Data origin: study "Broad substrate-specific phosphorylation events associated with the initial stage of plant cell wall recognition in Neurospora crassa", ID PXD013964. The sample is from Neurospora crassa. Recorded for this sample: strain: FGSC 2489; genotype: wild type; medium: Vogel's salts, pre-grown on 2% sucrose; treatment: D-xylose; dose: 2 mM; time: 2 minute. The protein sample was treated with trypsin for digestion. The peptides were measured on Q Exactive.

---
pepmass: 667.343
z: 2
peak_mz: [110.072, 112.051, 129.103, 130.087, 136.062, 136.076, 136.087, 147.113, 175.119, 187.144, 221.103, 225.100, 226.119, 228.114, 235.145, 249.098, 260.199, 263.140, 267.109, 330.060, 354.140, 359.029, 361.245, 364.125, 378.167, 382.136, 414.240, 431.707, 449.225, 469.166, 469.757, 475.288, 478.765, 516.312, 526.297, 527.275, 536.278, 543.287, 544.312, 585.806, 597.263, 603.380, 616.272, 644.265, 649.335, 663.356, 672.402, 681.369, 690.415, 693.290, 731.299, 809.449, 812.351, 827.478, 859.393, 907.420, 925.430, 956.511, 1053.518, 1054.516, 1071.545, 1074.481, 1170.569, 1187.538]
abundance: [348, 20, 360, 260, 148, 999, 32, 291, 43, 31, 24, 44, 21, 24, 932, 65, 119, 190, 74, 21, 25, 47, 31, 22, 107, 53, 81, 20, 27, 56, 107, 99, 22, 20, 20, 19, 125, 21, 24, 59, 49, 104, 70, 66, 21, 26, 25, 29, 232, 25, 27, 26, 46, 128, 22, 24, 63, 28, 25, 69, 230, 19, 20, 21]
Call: YVDEHSKNTLK (0.99)
Mods: none
Formula: C58H92N16O20
Intensity explained: 87%
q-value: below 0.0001
Source protein: Small ribosomal subunit protein uS9 (rps-16, Q7SFJ9)
Organism: Neurospora crassa
Neutral mass: 1332.671 Da
Residues the ladder does not order: none
Peak assignments: 147.113: y1 | 260.199: y2 | 361.245: y3 | 475.288: y4 | 603.380: y5 | 690.415: y6 | 827.478: y7 | 414.240: y7^2+ | 956.511: y8 | 478.765: y8^2+ | 1071.545: y9 | 536.278: y9^2+ | 585.806: y10^2+ | 263.140: b2 | 378.167: b3 | 644.265: b5 | 731.299: b6 | 859.393: b7 | 1074.481: b9 | 129.103: y1-H2O | 130.087: y1-NH3 | 672.402: y6-H2O | 809.449: y7-H2O | 469.757: y8-H2O^2+ | 1053.518: y9-H2O | 1054.516: y9-NH3 | 527.275: y9-H2O^2+ | 235.145: a2 | 616.272: a5 | 225.100: int. HS | 249.098: int. EH-H2O | 267.109: int. EH | 354.140: int. EHS | 364.125: int. DEH-H2O | 382.136: int. DEH | 469.166: int. DEHS | 110.072: imm H | 136.076: imm Y